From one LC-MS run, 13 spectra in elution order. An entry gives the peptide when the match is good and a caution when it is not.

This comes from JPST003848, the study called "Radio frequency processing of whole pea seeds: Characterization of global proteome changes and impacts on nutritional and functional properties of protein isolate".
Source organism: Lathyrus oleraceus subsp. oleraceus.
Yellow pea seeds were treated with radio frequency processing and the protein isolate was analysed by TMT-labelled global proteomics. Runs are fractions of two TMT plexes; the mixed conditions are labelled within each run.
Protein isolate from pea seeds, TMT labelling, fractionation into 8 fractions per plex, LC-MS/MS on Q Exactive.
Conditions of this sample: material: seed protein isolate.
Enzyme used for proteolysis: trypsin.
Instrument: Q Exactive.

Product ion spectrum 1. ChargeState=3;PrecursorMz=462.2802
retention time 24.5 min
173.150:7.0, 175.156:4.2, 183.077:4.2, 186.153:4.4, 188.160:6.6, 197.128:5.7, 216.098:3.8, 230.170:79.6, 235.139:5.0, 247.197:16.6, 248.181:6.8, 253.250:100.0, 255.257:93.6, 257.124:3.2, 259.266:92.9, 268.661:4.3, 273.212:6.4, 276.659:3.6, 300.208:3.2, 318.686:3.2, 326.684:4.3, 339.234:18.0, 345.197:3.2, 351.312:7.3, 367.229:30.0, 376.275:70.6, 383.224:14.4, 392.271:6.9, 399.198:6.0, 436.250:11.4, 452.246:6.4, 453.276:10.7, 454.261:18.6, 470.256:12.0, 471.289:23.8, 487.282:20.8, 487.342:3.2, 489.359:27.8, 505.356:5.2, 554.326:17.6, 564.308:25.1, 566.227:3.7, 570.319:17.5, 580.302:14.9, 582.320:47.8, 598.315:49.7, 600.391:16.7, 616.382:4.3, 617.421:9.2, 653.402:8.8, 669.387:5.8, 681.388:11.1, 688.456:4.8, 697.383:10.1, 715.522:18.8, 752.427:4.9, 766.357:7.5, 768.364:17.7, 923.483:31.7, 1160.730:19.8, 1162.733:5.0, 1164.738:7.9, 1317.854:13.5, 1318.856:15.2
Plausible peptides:
1. [TMT6plex]-H[Oxidation]SQVAQIK[TMT6plex], 70%
Fragment assignments: {"y1": 376.275, "y2": 489.359, "y3": 617.421, "y4": 688.456, "b1": 383.224, "b2": 470.256, "b3": 598.315, "b4": 697.383, "y3-NH3": 600.391, "b2-H2O": 452.246, "b3-H2O": 580.302, "a3": 570.319, "a4": 669.387, "whole tag": 230.170}

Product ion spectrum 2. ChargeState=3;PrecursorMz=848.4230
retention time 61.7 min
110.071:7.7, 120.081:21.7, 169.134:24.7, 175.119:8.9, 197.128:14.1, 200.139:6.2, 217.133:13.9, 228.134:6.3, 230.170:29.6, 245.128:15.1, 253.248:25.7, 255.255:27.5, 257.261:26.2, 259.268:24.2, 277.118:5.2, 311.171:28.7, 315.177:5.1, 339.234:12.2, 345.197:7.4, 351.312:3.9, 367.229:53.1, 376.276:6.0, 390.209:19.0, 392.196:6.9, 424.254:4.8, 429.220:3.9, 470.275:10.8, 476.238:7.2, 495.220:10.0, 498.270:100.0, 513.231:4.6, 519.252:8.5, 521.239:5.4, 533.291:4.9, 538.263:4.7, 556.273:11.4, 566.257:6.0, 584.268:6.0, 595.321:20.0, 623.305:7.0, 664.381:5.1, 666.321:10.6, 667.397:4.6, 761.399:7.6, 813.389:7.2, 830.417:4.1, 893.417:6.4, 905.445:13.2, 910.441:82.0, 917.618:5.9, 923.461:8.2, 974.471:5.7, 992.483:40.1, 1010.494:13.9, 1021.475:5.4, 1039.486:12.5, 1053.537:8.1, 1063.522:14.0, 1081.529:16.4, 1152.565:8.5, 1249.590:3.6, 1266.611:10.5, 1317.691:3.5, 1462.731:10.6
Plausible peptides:
1. [TMT6plex]-HMPPSSGSAPVNLEPFFESAGR, 99%
Fragment assignments: {"y1": 175.119, "y4": 390.209, "y5": 519.252, "y6": 666.321, "y7": 813.389, "y8": 910.441, "y9": 1039.486, "y10": 1152.565, "y11": 1266.611, "y13": 1462.731, "b1": 367.229, "b2": 498.270, "b3": 595.321, "b7": 923.461, "b8": 1010.494, "b9": 1081.529, "y8-NH3": 893.417, "y9-H2O": 1021.475, "y11-NH3": 1249.590, "y16-H2O++": 830.417, "b5-H2O": 761.399, "b7-H2O": 905.445, "b8-H2O": 992.483, "b9-H2O": 1063.522, "a1": 339.234, "a2": 470.275, "a9": 1053.537, "internal-PV-CO": 169.134, "internal-PV": 197.128, "internal-NL-CO": 200.139, "internal-PF-CO": 217.133, "internal-NL": 228.134, "internal-PF": 245.128, "internal-FE": 277.118, "internal-PVN": 311.171, "internal-PFF": 392.196, "internal-PVNL": 424.254, "internal-PPSSGS": 513.231, "internal-EPFF": 521.239, "imm. H": 110.071, "imm. F": 120.081, "whole tag": 230.170}

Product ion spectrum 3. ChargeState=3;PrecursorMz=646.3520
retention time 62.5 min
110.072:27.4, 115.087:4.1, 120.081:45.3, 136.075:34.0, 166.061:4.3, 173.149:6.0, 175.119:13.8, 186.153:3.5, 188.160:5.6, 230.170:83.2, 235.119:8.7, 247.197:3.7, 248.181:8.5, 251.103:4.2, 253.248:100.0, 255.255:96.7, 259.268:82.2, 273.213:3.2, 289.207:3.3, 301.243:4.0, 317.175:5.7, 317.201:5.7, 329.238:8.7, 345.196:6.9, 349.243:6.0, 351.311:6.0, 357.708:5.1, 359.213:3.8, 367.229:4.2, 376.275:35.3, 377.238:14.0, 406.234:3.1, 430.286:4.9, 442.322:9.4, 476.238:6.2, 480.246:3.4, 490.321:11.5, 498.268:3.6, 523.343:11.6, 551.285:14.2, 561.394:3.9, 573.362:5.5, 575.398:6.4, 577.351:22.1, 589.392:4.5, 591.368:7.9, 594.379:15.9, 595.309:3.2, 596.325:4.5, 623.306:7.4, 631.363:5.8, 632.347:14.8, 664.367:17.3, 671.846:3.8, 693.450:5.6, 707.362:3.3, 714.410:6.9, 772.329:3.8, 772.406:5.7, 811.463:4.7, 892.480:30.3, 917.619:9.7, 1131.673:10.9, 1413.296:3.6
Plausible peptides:
1. [+229.1629]-FCALIDYAPHSNK[+229.1629], 90%
Fragment assignments: {"y1": 376.275, "y2": 490.321, "y3": 577.351, "y4": 714.410, "y4++": 357.708, "y5": 811.463, "y5++": 406.234, "b1": 377.238, "b2": 480.246, "b3": 551.285, "b4": 664.367, "b6": 892.480, "b10-H2O++": 671.846, "a1": 349.243, "imm. H": 110.072, "imm. F": 120.081, "imm. Y": 136.075, "whole tag": 230.170}

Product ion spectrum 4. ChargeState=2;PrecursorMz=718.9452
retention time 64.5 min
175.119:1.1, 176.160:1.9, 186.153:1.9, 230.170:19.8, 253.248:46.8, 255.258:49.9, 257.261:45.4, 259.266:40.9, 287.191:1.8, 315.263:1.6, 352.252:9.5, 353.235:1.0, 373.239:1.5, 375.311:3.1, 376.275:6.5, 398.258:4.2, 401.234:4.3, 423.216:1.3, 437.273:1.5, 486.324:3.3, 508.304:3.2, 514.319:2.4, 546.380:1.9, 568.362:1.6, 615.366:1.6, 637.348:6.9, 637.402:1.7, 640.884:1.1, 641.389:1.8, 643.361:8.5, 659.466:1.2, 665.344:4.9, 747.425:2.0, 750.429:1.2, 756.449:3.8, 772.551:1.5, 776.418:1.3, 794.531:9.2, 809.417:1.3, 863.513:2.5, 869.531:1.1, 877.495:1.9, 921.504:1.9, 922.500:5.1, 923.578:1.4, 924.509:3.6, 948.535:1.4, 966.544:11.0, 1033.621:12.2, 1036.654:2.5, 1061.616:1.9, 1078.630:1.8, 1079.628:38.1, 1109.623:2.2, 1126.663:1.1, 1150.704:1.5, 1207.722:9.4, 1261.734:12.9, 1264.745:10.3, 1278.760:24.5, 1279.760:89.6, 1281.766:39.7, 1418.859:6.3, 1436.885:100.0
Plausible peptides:
1. [TMT6plex]-GNLELLGLK[TMT6plex] + a sodium ion in place of a proton (+21.982 Da) (site open), 40%
Fragment assignments: {"y1": 376.275, "y3": 546.380, "y4": 659.466, "y5": 772.551, "y6": 923.578, "y7": 1036.654, "y8": 1150.704, "b1": 287.191, "b2": 401.234, "b3": 514.319, "b4": 665.344, "b7": 948.535, "b8": 1061.616, "a2": 373.239, "a3": 486.324, "a4": 637.348, "a8": 1033.621, "p": 1436.885, "whole tag": 230.170}

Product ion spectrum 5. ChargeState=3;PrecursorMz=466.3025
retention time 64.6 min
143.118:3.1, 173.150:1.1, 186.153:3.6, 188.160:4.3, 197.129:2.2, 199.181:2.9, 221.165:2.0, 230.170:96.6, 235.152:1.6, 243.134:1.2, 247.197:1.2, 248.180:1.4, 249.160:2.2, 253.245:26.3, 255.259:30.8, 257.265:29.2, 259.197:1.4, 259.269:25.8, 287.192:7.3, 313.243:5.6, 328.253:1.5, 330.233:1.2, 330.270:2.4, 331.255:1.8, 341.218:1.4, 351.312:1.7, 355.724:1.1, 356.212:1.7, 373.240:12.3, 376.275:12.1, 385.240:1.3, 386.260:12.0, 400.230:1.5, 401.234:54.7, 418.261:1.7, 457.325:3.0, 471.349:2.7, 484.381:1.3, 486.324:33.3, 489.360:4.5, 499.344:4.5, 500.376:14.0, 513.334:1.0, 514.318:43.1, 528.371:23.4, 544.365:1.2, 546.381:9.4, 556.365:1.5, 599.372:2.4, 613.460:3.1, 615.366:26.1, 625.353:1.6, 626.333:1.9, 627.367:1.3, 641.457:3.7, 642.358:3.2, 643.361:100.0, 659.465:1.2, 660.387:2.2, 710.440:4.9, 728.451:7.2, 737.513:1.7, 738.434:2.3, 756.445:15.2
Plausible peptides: none found

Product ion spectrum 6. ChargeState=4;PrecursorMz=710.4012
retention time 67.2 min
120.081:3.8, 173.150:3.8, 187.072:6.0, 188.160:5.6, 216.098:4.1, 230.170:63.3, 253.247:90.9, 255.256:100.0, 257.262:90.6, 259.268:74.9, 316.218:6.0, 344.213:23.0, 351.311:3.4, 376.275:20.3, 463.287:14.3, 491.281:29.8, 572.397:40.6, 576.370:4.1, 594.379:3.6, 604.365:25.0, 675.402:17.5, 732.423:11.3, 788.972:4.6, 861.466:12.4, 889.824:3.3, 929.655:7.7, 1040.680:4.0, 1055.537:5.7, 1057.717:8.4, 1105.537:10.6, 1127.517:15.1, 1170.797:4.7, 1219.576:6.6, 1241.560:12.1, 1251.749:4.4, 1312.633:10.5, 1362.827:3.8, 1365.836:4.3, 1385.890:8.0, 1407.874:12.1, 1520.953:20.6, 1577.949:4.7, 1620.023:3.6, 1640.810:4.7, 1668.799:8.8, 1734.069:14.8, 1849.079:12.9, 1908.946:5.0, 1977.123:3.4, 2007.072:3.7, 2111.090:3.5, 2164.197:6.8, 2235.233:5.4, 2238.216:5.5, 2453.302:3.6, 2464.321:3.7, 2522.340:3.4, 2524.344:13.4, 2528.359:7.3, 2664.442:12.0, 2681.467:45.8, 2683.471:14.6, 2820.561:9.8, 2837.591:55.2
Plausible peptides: no peptide assigned

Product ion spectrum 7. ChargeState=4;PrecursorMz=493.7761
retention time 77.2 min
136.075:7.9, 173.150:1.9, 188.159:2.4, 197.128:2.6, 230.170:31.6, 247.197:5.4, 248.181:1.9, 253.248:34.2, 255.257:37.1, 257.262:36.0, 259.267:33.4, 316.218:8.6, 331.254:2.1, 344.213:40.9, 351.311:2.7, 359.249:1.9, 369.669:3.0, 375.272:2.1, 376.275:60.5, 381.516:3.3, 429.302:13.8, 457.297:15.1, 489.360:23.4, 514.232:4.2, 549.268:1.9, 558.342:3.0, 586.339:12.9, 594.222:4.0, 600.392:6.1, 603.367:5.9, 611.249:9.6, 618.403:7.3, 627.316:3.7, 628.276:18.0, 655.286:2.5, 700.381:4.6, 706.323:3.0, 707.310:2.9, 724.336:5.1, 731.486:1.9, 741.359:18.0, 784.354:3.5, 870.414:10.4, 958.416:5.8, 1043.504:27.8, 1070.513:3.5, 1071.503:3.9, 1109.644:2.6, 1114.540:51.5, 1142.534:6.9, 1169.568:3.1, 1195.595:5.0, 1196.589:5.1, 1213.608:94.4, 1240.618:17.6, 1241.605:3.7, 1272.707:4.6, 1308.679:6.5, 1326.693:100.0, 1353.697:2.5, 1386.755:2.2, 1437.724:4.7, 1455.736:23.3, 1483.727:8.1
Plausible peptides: unknown

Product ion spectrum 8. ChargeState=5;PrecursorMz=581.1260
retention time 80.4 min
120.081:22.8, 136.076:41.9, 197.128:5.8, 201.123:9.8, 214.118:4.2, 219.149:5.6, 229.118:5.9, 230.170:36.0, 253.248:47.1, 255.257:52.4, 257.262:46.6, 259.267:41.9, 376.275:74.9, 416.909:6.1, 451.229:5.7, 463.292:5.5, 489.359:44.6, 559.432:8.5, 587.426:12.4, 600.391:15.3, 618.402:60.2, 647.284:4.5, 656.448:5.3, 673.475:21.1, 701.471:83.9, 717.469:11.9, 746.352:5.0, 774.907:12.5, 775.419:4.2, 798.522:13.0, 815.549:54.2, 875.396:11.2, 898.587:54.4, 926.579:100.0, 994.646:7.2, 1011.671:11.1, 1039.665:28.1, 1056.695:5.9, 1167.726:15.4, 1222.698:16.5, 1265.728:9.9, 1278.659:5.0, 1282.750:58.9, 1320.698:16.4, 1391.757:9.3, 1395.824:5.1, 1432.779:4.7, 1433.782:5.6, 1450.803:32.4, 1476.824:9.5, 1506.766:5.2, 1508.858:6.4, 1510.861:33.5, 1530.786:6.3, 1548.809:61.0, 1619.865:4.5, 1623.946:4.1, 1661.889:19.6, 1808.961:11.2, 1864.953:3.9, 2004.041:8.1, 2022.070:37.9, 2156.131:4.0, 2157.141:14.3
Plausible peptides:
1. [TMT6plex]-K[TMT6plex]NPQLQDLDIFVNYVEIK[TMT6plex] and a calcium ion in place of two protons (+37.947 Da), position not fixed by the fragments, 90%
Fragment assignments: {"y1": 376.275, "y2": 489.359, "y3": 618.402, "y4": 717.469, "y10": 1506.766, "y11": 1619.865, "b1": 587.426, "b2": 701.471, "b3": 798.522, "b4": 926.579, "b5": 1039.665, "b6": 1167.726, "b7": 1282.750, "b8": 1395.824, "b9": 1548.809, "b9++": 774.907, "b10": 1661.889, "b11": 1808.961, "b13": 2022.070, "y3-H2O": 600.391, "y8-H2O": 1222.698, "b7-NH3": 1265.728, "b9-H2O": 1530.786, "a1": 559.432, "a2": 673.475, "a4": 898.587, "a5": 1011.671, "internal-DL-CO": 201.123, "internal-VN": 214.118, "internal-DL": 229.118, "imm. F": 120.081, "imm. Y": 136.076, "whole tag": 230.170}

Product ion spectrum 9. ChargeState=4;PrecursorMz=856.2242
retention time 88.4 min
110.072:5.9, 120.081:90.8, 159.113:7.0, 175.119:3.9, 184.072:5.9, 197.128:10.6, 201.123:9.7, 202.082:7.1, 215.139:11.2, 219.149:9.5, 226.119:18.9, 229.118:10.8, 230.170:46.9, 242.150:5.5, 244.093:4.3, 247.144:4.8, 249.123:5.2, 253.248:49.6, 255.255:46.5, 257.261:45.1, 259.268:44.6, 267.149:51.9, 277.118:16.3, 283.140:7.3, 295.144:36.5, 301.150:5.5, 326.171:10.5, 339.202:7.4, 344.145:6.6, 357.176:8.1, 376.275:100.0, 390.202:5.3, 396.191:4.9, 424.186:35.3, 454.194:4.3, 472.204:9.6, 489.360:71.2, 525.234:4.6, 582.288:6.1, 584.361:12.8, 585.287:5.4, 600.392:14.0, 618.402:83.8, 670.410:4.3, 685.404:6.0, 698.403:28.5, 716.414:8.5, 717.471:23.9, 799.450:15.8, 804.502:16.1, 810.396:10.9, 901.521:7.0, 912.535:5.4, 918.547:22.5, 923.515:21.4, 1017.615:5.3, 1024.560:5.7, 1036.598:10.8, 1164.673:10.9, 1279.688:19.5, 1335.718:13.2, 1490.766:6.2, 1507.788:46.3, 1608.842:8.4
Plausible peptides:
1. FFEITPEK[TMT6plex]NPQLQDLDIFVNSVEIK[TMT6plex], 90%
Fragment assignments: {"y1": 376.275, "y2": 489.360, "y3": 618.402, "y4": 717.471, "y5": 804.502, "y6": 918.547, "y7": 1017.615, "y8": 1164.673, "b2": 295.144, "b3": 424.186, "b9": 1335.718, "y3-H2O": 600.392, "y6-NH3": 901.521, "a2": 267.149, "a3": 396.191, "internal-NS-H2O": 184.072, "internal-IT-H2O": 197.128, "internal-DL-CO": 201.123, "internal-NS": 202.082, "internal-IT": 215.139, "internal-FV-CO": 219.149, "internal-PQ": 226.119, "internal-DL": 229.118, "internal-QL": 242.150, "internal-QD": 244.093, "internal-FV": 247.144, "internal-FE-CO": 249.123, "internal-FE": 277.118, "internal-VNS-H2O": 283.140, "internal-VNS": 301.150, "internal-PQL": 339.202, "internal-DLD": 344.145, "internal-LQD": 357.176, "internal-FEI": 390.202, "internal-QDLD": 472.204, "internal-PQLQD": 582.288, "internal-PEK[TMT6plex]": 584.361, "internal-TPEK[TMT6plex]": 685.404, "internal-PEK[TMT6plex]N": 698.403, "internal-PEK[TMT6plex]NPQ": 923.515, "imm. F": 120.081, "whole tag": 230.170}

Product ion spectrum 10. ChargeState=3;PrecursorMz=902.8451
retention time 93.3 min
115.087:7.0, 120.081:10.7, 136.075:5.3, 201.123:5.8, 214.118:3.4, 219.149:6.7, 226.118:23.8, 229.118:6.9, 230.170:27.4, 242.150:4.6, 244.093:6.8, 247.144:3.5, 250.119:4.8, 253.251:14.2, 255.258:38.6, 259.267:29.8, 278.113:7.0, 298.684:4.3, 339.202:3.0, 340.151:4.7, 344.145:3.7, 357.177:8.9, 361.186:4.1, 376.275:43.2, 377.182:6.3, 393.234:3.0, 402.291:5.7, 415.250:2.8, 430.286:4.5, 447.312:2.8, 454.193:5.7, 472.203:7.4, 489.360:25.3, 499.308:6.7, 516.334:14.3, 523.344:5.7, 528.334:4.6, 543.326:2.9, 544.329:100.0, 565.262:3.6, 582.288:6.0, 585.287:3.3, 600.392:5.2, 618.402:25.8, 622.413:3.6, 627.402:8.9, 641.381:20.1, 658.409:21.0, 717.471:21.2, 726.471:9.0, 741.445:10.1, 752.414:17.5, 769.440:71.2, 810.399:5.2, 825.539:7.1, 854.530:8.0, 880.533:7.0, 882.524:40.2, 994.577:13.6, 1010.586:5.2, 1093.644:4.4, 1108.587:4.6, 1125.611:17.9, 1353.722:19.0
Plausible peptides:
1. [TMT6plex]-K[Lactyl]NPQLQDLDIFVNYVEIK[TMT6plex], 75%
Fragment assignments: {"y1": 376.275, "y2": 489.360, "y3": 618.402, "y4": 717.471, "y5": 880.533, "y6": 994.577, "y7": 1093.644, "b1": 430.286, "b2": 544.329, "b3": 641.381, "b4": 769.440, "b5": 882.524, "b6": 1010.586, "b7": 1125.611, "b9": 1353.722, "y3-H2O": 600.392, "b4-NH3": 752.414, "b7-NH3": 1108.587, "a1": 402.291, "a2": 516.334, "a4": 741.445, "a5": 854.530, "internal-DL-CO": 201.123, "internal-VN": 214.118, "internal-FV-CO": 219.149, "internal-PQ": 226.118, "internal-DL": 229.118, "internal-QL": 242.150, "internal-QD": 244.093, "internal-FV": 247.144, "internal-NY-CO": 250.119, "internal-NY": 278.113, "internal-PQL": 339.202, "internal-DLD": 344.145, "internal-LQD": 357.177, "internal-FVN": 361.186, "internal-VNY": 377.182, "internal-QDLD": 472.203, "internal-PQLQD": 582.288, "imm. F": 120.081, "imm. Y": 136.075, "whole tag": 230.170}

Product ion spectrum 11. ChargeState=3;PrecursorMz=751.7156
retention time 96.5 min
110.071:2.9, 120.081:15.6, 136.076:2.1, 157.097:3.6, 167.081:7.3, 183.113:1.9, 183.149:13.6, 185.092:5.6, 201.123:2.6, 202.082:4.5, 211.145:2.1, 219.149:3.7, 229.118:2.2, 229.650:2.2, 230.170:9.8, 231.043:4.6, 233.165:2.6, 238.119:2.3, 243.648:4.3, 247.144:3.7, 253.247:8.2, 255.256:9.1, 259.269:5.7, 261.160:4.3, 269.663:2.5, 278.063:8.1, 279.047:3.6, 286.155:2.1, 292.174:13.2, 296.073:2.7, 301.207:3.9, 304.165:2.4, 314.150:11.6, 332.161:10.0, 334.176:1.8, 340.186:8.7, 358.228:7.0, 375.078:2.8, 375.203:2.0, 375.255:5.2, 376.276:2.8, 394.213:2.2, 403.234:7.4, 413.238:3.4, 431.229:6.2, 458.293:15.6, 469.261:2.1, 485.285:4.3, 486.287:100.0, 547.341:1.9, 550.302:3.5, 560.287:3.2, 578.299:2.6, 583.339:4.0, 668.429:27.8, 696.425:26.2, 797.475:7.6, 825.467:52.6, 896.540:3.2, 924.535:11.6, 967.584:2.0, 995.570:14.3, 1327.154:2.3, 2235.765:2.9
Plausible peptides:
1. [+229.1629]-AGQPIEVAPSFVFLASNQC[+45.9877], 90%
Fragment assignments: {"y2": 296.073, "b1": 301.207, "b2": 358.228, "b3": 486.287, "b4": 583.339, "b5": 696.425, "b6": 825.467, "b7": 924.535, "b8": 995.570, "y2-H2O": 278.063, "y2-NH3": 279.047, "b3-NH3": 469.261, "a3": 458.293, "a5": 668.429, "a6": 797.475, "a7": 896.540, "a8": 967.584, "internal-PS-CO": 157.097, "internal-PS-H2O": 167.081, "internal-PI-CO": 183.149, "internal-PS": 185.092, "internal-EV-CO": 201.123, "internal-SN": 202.082, "internal-PI": 211.145, "internal-FV-CO": 219.149, "internal-EV": 229.118, "internal-FL-CO": 233.165, "internal-FV": 247.144, "internal-FL": 261.160, "internal-PSF-H2O": 314.150, "internal-PSF": 332.161, "internal-SFV": 334.176, "internal-PIE": 340.186, "internal-FVF": 394.213, "internal-IEVA": 413.238, "internal-PSFV": 431.229, "internal-PSFVF": 578.299, "imm. F": 120.081, "whole tag": 230.170}

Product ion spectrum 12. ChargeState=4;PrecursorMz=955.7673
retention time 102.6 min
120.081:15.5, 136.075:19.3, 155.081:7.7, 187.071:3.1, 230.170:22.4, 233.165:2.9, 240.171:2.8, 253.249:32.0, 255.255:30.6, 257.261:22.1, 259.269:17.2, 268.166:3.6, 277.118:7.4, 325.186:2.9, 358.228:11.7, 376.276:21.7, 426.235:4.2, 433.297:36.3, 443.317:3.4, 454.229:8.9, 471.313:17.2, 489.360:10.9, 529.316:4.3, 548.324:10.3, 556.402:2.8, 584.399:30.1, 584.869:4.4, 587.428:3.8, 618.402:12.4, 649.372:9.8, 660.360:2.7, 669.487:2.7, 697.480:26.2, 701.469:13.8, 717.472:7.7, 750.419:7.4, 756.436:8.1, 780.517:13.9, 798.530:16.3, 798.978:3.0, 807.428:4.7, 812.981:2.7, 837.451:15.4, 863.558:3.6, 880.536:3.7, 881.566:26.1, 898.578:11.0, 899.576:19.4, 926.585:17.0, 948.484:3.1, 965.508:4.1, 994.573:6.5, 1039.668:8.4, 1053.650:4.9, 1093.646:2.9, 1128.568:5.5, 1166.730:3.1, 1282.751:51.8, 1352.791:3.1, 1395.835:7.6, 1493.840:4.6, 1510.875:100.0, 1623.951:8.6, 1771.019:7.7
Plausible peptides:
1. [TMT6plex]-QLLLTTPGLGEYVSGSILFEETLYQSTTDGK[TMT6plex] at M+1, 99%
Fragment assignments: {"y1": 376.276, "y2": 433.297, "y3": 548.324, "y4": 649.372, "y4++": 325.186, "y5": 750.419, "y6": 837.451, "y7": 965.508, "y8": 1128.568, "b1": 358.228, "b2": 471.313, "b3": 584.399, "b4": 697.480, "b5": 798.530, "b6": 899.576, "b8": 1053.650, "b9": 1166.730, "b11": 1352.791, "y7-NH3": 948.484, "b5-H2O": 780.517, "b6-H2O": 881.566, "a2": 443.317, "a3": 556.402, "a4": 669.487, "internal-PG": 155.081, "internal-GE": 187.071, "internal-PGL": 268.166, "internal-FE": 277.118, "internal-PGLGE": 454.229, "imm. F": 120.081, "imm. Y": 136.075, "whole tag": 230.170}

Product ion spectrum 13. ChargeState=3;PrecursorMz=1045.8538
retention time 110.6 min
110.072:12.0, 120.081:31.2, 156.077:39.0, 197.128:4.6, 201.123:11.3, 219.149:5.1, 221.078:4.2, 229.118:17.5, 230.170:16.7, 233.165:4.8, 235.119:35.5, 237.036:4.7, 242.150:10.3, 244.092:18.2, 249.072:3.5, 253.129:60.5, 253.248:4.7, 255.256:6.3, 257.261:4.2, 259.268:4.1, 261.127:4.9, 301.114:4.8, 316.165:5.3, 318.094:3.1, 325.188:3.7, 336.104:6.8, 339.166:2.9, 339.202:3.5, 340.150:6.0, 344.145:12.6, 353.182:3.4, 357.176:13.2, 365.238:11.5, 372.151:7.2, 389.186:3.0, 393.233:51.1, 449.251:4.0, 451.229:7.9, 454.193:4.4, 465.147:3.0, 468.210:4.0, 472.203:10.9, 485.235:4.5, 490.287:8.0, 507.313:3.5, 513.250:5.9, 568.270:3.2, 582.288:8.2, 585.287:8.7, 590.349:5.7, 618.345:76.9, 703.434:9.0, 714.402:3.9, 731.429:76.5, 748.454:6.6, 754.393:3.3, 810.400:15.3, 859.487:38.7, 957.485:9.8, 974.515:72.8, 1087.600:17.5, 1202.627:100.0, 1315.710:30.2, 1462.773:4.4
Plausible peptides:
1. [+229.1629]-YPQLQDLDLFVSC[+45.9877]VEINEGALM[+15.9949]LPH, 90%
Fragment assignments: {"y1": 156.077, "y2": 253.129, "y4": 513.250, "y7": 754.393, "b1": 393.233, "b2": 490.287, "b3": 618.345, "b4": 731.429, "b5": 859.487, "b6": 974.515, "b7": 1087.600, "b8": 1202.627, "b9": 1315.710, "b10": 1462.773, "y2-H2O": 235.119, "y4-CH4SO": 449.251, "b4-NH3": 714.402, "b6-NH3": 957.485, "a1": 365.238, "a3": 590.349, "a4": 703.434, "internal-DL-CO": 201.123, "internal-C[+45.9877]V-CO": 221.078, "internal-DL": 229.118, "internal-SC[+45.9877]": 237.036, "internal-QL": 242.150, "internal-QD": 244.092, "internal-C[+45.9877]V": 249.072, "internal-LM[+15.9949]": 261.127, "internal-NEG": 301.114, "internal-VSC[+45.9877]-H2O": 318.094, "internal-VSC[+45.9877]": 336.104, "internal-PQL": 339.202, "internal-DLD": 344.145, "internal-LQD": 357.176, "internal-NEGA": 372.151, "internal-GALM[+15.9949]": 389.186, "internal-SC[+45.9877]VE": 465.147, "internal-QDLD": 472.203, "internal-QLQD": 485.235, "internal-PQLQD": 582.288, "imm. H": 110.072, "imm. F": 120.081, "whole tag": 230.170}